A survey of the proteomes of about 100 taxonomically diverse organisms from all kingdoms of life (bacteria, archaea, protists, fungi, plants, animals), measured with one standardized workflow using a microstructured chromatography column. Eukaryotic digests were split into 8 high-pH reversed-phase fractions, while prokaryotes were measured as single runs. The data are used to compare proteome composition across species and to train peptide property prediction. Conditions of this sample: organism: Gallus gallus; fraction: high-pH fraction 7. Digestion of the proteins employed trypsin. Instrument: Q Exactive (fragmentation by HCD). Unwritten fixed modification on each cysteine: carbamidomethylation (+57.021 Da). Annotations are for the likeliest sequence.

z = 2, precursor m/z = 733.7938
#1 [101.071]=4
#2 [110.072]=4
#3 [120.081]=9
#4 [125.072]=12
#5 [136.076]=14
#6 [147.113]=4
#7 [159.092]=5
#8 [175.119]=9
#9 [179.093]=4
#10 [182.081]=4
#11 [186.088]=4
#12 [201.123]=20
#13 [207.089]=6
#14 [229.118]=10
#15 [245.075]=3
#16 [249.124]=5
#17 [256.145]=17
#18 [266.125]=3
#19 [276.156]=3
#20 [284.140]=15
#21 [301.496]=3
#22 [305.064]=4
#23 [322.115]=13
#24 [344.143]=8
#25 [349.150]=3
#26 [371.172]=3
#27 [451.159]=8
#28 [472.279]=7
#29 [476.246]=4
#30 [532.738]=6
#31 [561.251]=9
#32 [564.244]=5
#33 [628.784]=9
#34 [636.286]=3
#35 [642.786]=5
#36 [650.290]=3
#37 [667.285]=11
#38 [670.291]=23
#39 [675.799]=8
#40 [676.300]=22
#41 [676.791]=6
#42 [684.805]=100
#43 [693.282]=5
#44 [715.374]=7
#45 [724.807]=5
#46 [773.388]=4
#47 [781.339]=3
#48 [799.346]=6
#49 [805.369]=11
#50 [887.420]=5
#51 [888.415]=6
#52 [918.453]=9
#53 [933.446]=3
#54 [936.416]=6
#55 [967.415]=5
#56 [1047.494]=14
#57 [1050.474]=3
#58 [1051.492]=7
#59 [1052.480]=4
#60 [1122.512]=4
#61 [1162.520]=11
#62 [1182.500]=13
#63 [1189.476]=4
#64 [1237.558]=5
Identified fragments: y1 = 175.119 | y4 = 476.246 | y7 = 805.369 | y8 = 918.453 | y9 = 1047.494 | y10 = 1162.520 | y11 2+ = 650.290 | b2 = 305.064 | b2-H3PO4 = 207.089 | b3-H3PO4 = 322.115 | b4-H3PO4 = 451.159 | b5-H3PO4 = 564.244 | b6-H3PO4 = 693.282 | parent-H3PO4 2+ = 684.805 | immonium H = 110.072
Candidate: S(+79.97)HDELEAEVSDR
ID confidence: 0.99
Modifications: phosphorylation on S1
Error: +0.6 ppm
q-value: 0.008
Source protein: BMS1, ribosome biosis factor (BMS1, A0A8V0YGR9)
Position in protein: 624-635
Order not shown by the fragments: E6-E8, V9-D11